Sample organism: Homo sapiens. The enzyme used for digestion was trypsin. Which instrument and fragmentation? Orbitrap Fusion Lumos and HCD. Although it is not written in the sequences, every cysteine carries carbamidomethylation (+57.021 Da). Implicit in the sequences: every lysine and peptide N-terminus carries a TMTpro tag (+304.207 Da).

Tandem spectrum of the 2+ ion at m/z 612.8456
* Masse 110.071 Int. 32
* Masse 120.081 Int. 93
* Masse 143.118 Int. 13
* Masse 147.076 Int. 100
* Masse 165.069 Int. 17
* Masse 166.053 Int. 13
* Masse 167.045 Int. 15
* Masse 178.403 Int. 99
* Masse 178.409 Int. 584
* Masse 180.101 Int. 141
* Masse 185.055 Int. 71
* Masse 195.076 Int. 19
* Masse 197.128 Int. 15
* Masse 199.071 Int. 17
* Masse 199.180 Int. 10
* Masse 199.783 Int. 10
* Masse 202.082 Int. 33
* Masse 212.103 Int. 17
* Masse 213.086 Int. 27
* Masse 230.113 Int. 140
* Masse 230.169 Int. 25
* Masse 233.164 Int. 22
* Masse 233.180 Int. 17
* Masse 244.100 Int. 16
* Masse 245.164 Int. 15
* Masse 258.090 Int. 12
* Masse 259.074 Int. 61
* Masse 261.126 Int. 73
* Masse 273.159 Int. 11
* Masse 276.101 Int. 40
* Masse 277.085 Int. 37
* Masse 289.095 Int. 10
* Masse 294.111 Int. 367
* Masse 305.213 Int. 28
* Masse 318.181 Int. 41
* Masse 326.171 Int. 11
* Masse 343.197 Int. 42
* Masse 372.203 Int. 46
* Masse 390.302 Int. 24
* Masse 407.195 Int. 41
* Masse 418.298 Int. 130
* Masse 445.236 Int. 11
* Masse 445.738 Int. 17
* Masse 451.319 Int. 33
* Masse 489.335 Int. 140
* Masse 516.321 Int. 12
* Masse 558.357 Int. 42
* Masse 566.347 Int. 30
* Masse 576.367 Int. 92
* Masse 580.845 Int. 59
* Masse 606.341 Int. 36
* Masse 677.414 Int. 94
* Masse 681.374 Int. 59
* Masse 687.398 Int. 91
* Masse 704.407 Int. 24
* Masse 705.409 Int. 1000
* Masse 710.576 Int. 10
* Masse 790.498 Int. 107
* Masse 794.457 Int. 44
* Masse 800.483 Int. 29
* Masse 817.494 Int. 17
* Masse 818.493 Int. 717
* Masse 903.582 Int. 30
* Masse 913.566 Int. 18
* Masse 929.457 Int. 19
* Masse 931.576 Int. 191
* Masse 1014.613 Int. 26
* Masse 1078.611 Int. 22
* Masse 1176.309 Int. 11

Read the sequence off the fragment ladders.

The precursor sits at m/z 612.8456 with charge 2+, so the neutral mass is 1223.677 Da.

y-ion ladder, read starting at the C-terminus, from H2O plus a proton (19.018):
y1 147.076: +128.058 = Q
y2 294.111: +147.035 = M(+15.99)
y3 407.195: +113.084 = L/I
MH+ - last y ion: 817.49 = an unassigned stretch

b series, N-terminal end first, starting from the mass of a proton (1.007):
b1 418.298: +417.291 = L/I with the terminal +304.21
b2 489.335: +71.037 = A
b3 576.367: +87.032 = S
b4 705.409: +129.042 = E
b5 818.493: +113.084 = L/I
b6 931.576: +113.083 = L/I
b7 1078.611: +147.035 = M(+15.99)
Remaining mass between the last b ion and MH+ - H2O: 128.06 = Q

The peptide comes out as LASEILM(ox)Q, calculated mass 1223.676 Da. Caveat: nothing in these steps tells L from I.

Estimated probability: 99%
Interpreted peaks:
y1	147.076
y2	294.111
y3	407.195
b1	418.298
b2	489.335
b3	576.367
b4	705.409
b5	818.493
b6	931.576
b7	1078.611
y2-64	230.113
y2-18	276.101
y2-17	277.085
y3-64	343.197
b3-18	558.357
b4-18	687.398
b5-18	800.483
b6-18	913.566
b7-64	1014.613
a1	390.302
a4	677.414
a5	790.498
a6	903.582
precursor-64^2	580.845
internal LM(ox)	261.126
cleaved tag	305.213